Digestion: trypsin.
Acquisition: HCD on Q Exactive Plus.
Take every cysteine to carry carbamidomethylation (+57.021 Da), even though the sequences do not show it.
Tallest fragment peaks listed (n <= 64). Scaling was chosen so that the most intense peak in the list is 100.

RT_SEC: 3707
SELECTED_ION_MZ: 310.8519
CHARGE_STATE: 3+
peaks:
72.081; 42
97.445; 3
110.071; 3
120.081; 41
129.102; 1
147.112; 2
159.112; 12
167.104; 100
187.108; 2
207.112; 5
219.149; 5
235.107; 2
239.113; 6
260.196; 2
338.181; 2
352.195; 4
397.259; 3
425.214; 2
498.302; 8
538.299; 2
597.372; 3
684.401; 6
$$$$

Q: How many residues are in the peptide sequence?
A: It has 8 residues.

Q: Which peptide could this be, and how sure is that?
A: VFSVTHIK
Confidence: confident, 99%

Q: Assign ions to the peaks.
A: y1+ = 147.112 | y2+ = 260.196 | y3+ = 397.259 | y4+ = 498.302 | y5+ = 597.372 | y6+ = 684.401 | y1-H2O+ = 129.102 | a2+ = 219.149 | int. SV-CO = 159.112 | int. SV = 187.108 | int. FS-CO = 207.112 | int. FS = 235.107 | int. TH = 239.113 | int. VTH = 338.181 | int. THI = 352.195 | int. SVTH = 425.214 | imm. V = 72.081 | imm. H = 110.071 | imm. F = 120.081

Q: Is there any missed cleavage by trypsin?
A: No missed sites.

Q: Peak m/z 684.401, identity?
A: The peak at m/z 684.401 belongs to y6+, i.e. the last 6 residues (SVTHIK), charge 1+.

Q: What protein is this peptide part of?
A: Synaptic vesicle glycoprotein 2A (Sv2a, Q9JIS5), residues 391 to 398.

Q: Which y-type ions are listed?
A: y1, y2, y3, y4, y5 and y6.